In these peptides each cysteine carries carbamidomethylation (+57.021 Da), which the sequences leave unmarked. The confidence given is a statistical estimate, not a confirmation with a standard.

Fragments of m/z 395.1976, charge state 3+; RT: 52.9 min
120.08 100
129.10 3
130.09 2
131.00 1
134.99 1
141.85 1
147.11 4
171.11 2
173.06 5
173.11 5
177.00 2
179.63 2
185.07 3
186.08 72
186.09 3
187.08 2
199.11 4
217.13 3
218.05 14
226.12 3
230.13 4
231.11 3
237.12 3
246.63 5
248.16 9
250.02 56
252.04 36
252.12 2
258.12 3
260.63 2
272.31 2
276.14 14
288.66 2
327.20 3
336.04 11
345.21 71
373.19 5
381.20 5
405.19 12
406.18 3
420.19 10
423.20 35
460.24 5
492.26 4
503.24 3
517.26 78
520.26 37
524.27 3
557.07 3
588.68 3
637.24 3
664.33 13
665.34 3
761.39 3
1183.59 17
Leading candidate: QFFPFGDPTK
Posterior probability: 0.99
Modified residues: none
Precursor error: +0.0 ppm
Matched intensity: 62%
Protein: Neuronal calcium sensor 1 (NCS1, P62166)
Order not shown by the fragments: Q1-F2
What each peak is: y1+ (147.11), y2+ (248.16), y3+ (345.21), y3++ (173.11), y4+ (460.24), y5+ (517.26), y6+ (664.33), y7+ (761.39), y7++ (381.20), b2+ (276.14), b3+ (423.20), b4+ (520.26), y1-H2O+ (129.10), y1-NH3+ (130.09), y3-H2O+ (327.20), b2-H2O+ (258.12), b3-H2O+ (405.19), b4-NH3+ (503.24), a4+ (492.26), p+ (1183.59), internal-PT-CO (171.11), internal-GD (173.06), internal-PT (199.11), imm F (120.08)

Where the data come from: Organism of origin: Homo sapiens. The digestion used trypsin. Ion dissociation was performed by HCD.